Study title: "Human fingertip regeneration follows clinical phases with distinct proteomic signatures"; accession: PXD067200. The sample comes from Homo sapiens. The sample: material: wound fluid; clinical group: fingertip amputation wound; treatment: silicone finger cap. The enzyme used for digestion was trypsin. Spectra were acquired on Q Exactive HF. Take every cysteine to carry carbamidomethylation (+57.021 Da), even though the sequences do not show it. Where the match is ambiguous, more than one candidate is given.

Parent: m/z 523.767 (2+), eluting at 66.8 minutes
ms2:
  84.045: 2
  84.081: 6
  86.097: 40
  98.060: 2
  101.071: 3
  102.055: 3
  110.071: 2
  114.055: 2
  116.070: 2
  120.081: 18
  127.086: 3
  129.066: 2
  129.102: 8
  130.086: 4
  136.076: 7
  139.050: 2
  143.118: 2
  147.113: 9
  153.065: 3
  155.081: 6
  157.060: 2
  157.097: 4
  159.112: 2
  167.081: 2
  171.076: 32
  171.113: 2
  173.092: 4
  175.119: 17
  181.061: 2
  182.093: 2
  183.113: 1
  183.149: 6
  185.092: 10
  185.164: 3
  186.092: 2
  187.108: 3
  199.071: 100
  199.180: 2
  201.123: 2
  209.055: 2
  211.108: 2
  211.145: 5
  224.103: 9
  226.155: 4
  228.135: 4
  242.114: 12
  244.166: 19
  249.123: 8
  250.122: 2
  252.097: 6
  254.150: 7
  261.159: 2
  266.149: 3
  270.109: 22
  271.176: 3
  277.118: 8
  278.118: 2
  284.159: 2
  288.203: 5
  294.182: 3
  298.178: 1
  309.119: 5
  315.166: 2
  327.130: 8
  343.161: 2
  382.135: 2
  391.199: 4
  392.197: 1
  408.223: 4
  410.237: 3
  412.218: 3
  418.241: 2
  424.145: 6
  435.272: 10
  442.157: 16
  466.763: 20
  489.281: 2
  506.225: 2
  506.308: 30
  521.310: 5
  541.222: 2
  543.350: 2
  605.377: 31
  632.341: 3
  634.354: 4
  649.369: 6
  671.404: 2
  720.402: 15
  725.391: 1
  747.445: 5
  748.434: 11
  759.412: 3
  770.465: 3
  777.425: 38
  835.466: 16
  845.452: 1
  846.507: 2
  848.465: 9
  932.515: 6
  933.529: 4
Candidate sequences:
1. (+26)-DGAGDVAFIR [80%]
Measured neutral mass: 1045.519 Da
Peak annotations:
m/z 199.07: b2
m/z 86.10: imm. L/I
m/z 777.43: y7
m/z 171.08: a2
m/z 605.38: y5
m/z 506.31: y4
m/z 270.11: b3
m/z 120.08: imm. F
m/z 175.12: y1
m/z 442.16: b5
m/z 720.40: y6
m/z 242.11: a3
m/z 435.27: y3
m/z 848.47: y8
m/z 327.13: b4
m/z 424.15: b5-H2O
m/z 252.10: b3-H2O
m/z 288.20: y2
m/z 309.12: b4-H2O
m/z 271.18: y2-NH3
m/z 759.41: y7-H2O
m/z 101.07: int. GA-CO
m/z 129.07: int. GA
m/z 418.24: y3-NH3
m/z 181.06: b2-H2O
m/z 171.11: int. VA
m/z 343.16: int. AGDV
m/z 541.22: b6
m/z 114.06: a1
m/z 261.16: int. FI
m/z 489.28: y4-NH3
m/z 143.12: int. VA-CO